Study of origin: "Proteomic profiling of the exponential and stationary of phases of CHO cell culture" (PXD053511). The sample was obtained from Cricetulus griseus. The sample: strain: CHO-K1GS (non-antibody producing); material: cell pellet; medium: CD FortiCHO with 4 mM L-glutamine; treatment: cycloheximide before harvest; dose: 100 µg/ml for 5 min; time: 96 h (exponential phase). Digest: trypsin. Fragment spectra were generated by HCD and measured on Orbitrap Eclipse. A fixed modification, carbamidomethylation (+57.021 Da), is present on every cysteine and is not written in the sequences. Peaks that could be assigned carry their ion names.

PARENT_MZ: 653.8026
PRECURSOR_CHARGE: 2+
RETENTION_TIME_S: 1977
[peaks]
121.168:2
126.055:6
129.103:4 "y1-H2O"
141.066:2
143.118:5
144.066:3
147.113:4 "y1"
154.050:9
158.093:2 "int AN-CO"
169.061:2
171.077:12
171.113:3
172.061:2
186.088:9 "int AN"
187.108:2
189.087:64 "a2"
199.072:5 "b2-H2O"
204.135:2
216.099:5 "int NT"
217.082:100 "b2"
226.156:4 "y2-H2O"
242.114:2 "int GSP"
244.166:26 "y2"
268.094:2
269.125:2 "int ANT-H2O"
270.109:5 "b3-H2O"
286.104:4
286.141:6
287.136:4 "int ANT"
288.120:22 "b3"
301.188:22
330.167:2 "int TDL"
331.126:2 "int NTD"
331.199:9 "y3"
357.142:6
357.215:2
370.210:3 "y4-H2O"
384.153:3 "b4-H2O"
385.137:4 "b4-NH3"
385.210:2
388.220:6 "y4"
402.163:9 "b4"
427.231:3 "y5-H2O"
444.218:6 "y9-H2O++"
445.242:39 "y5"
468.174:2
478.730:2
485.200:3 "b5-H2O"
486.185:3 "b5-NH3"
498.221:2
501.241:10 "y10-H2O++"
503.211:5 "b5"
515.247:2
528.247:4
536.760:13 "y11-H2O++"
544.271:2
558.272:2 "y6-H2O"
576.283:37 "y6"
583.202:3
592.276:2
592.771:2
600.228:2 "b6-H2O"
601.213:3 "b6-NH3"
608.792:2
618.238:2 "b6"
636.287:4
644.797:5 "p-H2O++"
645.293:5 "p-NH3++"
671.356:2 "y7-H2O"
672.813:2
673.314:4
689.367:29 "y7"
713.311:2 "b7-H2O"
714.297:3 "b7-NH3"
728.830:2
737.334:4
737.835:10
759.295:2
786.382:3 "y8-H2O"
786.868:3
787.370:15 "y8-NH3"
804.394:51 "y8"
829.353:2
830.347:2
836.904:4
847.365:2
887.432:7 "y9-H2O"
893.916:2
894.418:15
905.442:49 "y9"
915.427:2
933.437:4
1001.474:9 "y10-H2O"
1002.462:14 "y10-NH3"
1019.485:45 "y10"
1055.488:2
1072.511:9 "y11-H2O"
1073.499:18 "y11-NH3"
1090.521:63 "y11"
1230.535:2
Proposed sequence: SEANTDLMGGSPK
Estimated confidence: confident
Mods: none
Calculated monoisotopic mass: 1305.5871 Da
Cleavages seen: 11 of 12
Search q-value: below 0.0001
From protein: Monocarboxylate transporter 1 (Slc16a1, G3IDS7)
Protein positions: 220-232
Neutral mass: 1305.591 Da